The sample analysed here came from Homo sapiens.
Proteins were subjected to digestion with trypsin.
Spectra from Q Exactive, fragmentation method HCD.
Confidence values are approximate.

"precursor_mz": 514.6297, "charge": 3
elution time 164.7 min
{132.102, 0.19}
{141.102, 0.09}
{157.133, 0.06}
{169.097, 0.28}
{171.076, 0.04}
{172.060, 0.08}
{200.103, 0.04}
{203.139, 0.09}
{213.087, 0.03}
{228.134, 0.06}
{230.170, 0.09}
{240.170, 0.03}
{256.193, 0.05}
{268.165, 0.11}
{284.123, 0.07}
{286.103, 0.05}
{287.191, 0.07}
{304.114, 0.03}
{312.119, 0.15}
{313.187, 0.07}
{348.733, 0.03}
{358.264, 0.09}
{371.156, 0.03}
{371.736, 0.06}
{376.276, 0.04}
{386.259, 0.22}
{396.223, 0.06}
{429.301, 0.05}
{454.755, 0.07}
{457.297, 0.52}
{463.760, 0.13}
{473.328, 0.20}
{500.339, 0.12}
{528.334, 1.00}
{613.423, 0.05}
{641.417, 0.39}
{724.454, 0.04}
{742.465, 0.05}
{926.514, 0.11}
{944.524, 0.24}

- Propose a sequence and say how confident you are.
  [+229.1629]-GVAALTSDPAVQAI [0.99]

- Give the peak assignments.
  132.10 y1, 141.10 internal PA-CO, 169.10 internal PA, 200.10 internal QA, 203.14 y2, 213.09 internal DP, 228.13 internal VQ, 230.17 tag ion, 268.17 internal PAV, 284.12 internal DPA, 286.10 internal TSD-H2O, 287.19 b1, 304.11 internal TSD, 313.19 y3-H2O, 358.26 a2, 371.16 internal SDPA, 386.26 b2, 396.22 internal PAVQ, 429.30 a3, 457.30 b3, 500.34 a4, 528.33 b4, 613.42 a5, 641.42 b5, 724.45 b6-H2O, 742.47 b6, 926.51 b8-H2O, 944.52 b8

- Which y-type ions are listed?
  y1 and y2.